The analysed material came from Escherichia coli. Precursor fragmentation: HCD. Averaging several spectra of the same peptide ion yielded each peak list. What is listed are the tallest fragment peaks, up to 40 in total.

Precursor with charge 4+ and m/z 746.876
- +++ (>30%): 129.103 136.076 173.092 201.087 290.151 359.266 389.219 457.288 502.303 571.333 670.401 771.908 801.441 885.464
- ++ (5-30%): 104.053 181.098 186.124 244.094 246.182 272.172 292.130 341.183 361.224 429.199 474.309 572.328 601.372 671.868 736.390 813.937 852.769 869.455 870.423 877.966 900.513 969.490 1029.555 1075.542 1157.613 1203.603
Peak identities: 201.09 -> b2 | 173.09 -> a2 | 571.33 -> y5 | 885.46 -> y16^2+ | 771.91 -> y14^2+ | 801.44 -> y7 | 670.40 -> y6 | 457.29 -> y4 | 272.17 -> y2 | 1157.61 -> y10 | 1029.56 -> y9 | 852.77 -> y23^3+ | 104.05 -> imm M | 671.87 -> y12^2+ | 969.49 -> b9 | 186.12 -> int. GK | 900.51 -> y8 | 736.39 -> y13^2+ | 341.18 -> int. PDK | 429.20 -> b4 | 572.33 -> y5 iso1 | 870.42 -> b8
Interpretation: AELDPDKTVMDNLAEGKQEVMVNGKPR
Conf.: 99%
Elemental formula: C125H210N36O44S2; Explained intensity: 57%; Bond coverage: 16 of 26; Protein's organism: Escherichia coli